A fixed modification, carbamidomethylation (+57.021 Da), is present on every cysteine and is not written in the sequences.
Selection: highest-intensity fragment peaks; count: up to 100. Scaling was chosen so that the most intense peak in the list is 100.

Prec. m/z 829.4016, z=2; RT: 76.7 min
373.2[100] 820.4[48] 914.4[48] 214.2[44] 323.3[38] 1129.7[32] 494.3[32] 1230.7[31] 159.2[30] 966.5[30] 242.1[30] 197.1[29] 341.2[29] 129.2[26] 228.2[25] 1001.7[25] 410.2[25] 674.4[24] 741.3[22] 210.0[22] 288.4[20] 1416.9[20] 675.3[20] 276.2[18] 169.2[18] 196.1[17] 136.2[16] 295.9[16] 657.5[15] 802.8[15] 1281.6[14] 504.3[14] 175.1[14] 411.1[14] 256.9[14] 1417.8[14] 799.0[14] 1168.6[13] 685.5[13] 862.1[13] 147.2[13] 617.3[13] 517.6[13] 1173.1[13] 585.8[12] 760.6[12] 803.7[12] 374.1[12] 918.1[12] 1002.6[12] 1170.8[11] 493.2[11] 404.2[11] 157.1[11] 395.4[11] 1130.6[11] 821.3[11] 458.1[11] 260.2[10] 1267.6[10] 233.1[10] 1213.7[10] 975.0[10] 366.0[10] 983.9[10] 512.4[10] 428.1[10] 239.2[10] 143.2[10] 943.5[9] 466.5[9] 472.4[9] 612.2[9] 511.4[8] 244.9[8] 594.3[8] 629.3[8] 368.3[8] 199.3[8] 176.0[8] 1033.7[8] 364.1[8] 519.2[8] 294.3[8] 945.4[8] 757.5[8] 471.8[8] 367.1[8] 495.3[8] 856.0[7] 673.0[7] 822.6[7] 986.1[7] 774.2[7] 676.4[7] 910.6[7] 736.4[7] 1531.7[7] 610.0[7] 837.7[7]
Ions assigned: 147.2: y1 +K, 276.2: y2 +E, 373.2: y3 +P, 472.4: y4 +V, 1129.7: y9, 1230.7: y10 +T, 1416.9: y11 +W, 242.1: b2 +QI, 428.1: b3 +W, 129.2: y1-H2O, 657.5: y6-NH3, 1213.7: y10-NH3, 410.2: b3-H2O, 511.4: b4-H2O, 512.4: b4-NH3, 1168.6: b9-H2O, 1267.6: b10-H2O, 214.2: a2, 674.4: y6 or b5-H2O, 966.5: y8 or b7-H2O, 820.4: p-H2O++, 136.2: Y immonium, 159.2: W immonium, 374.1: y3 13C, 1130.6: y9 13C, 1417.8: y11 13C
What it could be:
  QIWTYYEAMVPEK (confidence 99%)
PTMs: none | Precursor mass error: +1.7 ppm | Share of listed intensity explained: 39% | Bonds covered: 7 of 12 | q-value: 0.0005 | Precursor neutral mass: 1656.789 Da

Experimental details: Material from Methylorubrum extorquens PA1 was analysed. The sample: strain: PA1; material: bacterial cells. The enzyme used for digestion was trypsin. Recorded with HCD fragmentation (instrument: Orbitrap Fusion). Fragment tolerance: 0.5 m/z.